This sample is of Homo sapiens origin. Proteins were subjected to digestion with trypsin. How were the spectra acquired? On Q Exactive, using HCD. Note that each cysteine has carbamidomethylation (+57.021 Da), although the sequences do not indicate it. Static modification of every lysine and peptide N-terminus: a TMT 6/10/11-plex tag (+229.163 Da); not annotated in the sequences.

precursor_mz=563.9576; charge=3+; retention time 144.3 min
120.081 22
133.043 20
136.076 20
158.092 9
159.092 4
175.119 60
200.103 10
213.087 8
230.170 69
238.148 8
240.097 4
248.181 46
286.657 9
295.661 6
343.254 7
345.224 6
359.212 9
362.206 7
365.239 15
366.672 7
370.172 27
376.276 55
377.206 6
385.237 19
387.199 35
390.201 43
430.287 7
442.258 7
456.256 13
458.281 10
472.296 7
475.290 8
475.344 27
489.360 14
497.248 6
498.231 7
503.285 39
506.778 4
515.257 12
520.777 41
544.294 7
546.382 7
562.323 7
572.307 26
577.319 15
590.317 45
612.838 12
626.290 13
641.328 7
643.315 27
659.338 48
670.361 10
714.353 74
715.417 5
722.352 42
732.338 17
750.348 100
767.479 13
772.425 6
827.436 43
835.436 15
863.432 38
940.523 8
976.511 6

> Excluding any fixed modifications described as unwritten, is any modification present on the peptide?
No, none to report.

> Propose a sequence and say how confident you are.
1) CLSCILAQQPDR [99%]

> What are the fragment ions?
[(750.35, "b4"), (714.35, "y6"), (230.17, "intact tag"), (175.12, "y1"), (590.32, "b3"), (390.20, "b1"), (827.44, "y7"), (722.35, "a4"), (503.29, "b2"), (863.43, "b5"), (387.20, "y3"), (643.32, "y5"), (370.17, "y3-NH3"), (572.31, "b3-H2O"), (133.04, "Imm-C(cam)"), (732.34, "b4-H2O"), (835.44, "a5"), (626.29, "y5-NH3"), (515.26, "y4"), (200.10, "internal AQ"), (158.09, "y1-NH3"), (475.29, "a2"), (940.52, "y8"), (213.09, "internal PD"), (362.21, "a1"), (498.23, "y4-NH3"), (562.32, "a3"), (497.25, "y4-H2O"), (976.51, "b6")]

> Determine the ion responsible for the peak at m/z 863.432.
Identity of m/z 863.432: b5 - the first 5 residues (CLSCI), charge 1+.

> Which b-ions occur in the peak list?
b1, b2, b3, b4, b5 and b6.

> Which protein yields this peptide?
Tumor necrosis factor receptor type 1-associated DEATH domain protein (TRADD, Q15628), residues 135 to 146.

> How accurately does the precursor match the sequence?
The computed m/z is 563.9586; the error is therefore -1.9 ppm.